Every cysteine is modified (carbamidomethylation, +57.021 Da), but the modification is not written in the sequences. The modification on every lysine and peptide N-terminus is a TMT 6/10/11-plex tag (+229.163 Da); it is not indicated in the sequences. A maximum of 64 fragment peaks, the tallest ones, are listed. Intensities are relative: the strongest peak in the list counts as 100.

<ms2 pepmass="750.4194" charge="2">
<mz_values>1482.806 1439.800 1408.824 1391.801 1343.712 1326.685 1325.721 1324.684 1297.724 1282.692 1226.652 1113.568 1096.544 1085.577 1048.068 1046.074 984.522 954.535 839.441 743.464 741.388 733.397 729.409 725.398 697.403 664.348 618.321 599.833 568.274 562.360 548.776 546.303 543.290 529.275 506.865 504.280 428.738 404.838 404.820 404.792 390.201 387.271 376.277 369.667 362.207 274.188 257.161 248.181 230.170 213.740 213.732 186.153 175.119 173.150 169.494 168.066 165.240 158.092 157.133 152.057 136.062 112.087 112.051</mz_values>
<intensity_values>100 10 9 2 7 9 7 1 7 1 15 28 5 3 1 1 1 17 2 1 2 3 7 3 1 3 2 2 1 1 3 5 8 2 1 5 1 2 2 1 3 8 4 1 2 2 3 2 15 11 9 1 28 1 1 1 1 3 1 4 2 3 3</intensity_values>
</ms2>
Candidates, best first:
- CRPVNQEIVR, high
Elemental formula: C60[13C]4H111N20[15N]O18S | Matched intensity: 43% | Backbone bonds with an ion: 7 of 9 | Protein: Basement membrane-specific heparan sulfate proteoglycan core protein (HSPG2, P98160) | Protein positions: 869-878 | Organism: Homo sapiens | Neutral mass: 1498.824 Da | Order not shown by the fragments: P3-N5
Peak labels: imm(R-NH3) 112.09, y1-NH3 158.09, y1 175.12, tag ion 230.17, y2-NH3 257.16, y2 274.19, a1 362.21, y3 387.27, b1 390.20, b5++ 428.74, b2-NH3 529.28, b2 546.30, b7-NH3++ 548.78, PVNQE internal 568.27, b4-NH3 725.40, y6-NH3 741.39, b5-NH3 839.44, y8 954.54, b6 984.52, a7 1085.58, b7-NH3 1096.54, b7 1113.57, b8 1226.65, a9 1297.72, b9 1325.72

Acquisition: The sample is from Homo sapiens. Sample details: material: esophageal biopsy; multiplexed: Barrett's esophagus, paired adjacent normal and non-Barrett's control biopsies. Protease for the digest: trypsin. Which instrument? Q Exactive HF-X. Multiply charged fragments may be listed at their singly charged m/z, since the data were charge-deconvoluted.